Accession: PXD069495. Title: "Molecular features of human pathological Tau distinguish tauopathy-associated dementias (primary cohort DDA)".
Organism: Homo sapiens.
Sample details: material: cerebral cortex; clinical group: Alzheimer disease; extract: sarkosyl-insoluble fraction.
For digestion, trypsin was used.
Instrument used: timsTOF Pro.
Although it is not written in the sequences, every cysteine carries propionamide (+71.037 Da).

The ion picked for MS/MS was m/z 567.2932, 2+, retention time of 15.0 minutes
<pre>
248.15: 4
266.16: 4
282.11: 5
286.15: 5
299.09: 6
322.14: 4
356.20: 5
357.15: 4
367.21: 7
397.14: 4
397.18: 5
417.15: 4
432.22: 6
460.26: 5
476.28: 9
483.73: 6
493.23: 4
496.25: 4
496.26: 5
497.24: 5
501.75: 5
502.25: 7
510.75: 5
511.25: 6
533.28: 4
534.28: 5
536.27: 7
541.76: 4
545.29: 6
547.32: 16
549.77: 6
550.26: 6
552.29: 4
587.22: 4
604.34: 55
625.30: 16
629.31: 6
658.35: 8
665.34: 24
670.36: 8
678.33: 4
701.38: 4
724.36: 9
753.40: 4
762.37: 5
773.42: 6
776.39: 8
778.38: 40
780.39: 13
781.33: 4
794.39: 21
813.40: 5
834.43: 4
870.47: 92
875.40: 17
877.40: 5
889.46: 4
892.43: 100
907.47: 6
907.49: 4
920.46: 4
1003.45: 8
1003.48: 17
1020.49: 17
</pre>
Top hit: IQNCGASTIR, very high
Chemical formula: C45H80N16O16S; Bond coverage: 6 of 9; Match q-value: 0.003; Protein: T-complex protein 1 subunit gamma (CCT3, P49368); Location: 452-461; Taxon: Homo sapiens; Observed mass: 1132.572 Da
Ion assignments: 356.20 = b3, 417.15 = QNC internal, 476.28 = y4, 501.75 = y9-H2O++, 510.75 = y9++, 511.25 = y9++ M+1, 547.32 = y5, 604.34 = y6, 778.38 = y7, 875.40 = y8-NH3, 892.43 = y8, 1003.48 = y9-NH3, 1020.49 = y9